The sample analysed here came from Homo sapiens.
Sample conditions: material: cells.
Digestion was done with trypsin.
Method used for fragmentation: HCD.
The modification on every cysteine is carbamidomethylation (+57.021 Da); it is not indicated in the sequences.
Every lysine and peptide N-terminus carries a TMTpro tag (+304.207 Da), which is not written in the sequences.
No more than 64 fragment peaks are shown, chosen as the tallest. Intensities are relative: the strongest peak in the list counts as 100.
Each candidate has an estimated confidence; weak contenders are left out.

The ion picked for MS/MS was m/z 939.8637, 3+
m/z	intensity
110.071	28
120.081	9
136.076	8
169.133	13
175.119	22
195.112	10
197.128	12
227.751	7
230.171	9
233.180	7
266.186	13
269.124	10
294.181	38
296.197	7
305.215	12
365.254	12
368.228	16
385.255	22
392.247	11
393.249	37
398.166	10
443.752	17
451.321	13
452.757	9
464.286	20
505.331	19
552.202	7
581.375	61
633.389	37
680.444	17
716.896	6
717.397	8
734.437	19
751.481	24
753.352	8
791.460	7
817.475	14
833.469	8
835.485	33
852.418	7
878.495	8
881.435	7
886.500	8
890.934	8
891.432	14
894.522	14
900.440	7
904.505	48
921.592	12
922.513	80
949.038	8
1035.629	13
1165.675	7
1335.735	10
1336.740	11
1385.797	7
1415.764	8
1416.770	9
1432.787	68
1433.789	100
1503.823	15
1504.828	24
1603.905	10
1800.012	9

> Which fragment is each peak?
y14 isotope at 1433.789, b6 at 922.513, y14 at 1432.787, y5 at 581.375, b6-H2O at 904.505, internal PPV at 294.181, internal PPVV at 393.249, b3 at 633.389, b5 at 835.485, y15 isotope at 1504.828, y7 at 751.481, y3 at 385.255, y1 at 175.119, internal PPVVA at 464.286, b4 at 734.437, b2 at 505.331, y6 at 680.444, y3-NH3 at 368.228, y15 at 1503.823, b5-H2O at 817.475, a6 at 894.522, y10 at 1035.629, internal PV-CO at 169.133, whole tag at 305.215, y9 at 921.592, internal PV at 197.128, b1 at 392.247, y13 isotope at 1336.740, y13 at 1335.735, internal PP at 195.112, internal PGNE at 398.166, internal PGN at 269.124, y14-NH3 isotope at 1416.770, y14-NH3 at 1415.764, y14++ isotope at 717.397, internal PVV at 296.197, b11 at 1385.797, y14++ at 716.896

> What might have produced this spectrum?
SLQTTSPPVVAPGNENGLAVPVPLR, firm

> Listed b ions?
b1, b2, b3, b4, b5, b6 and b11.

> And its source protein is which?
Serine/threonine-protein kinase 10 (STK10, O94804), residues 387 to 411.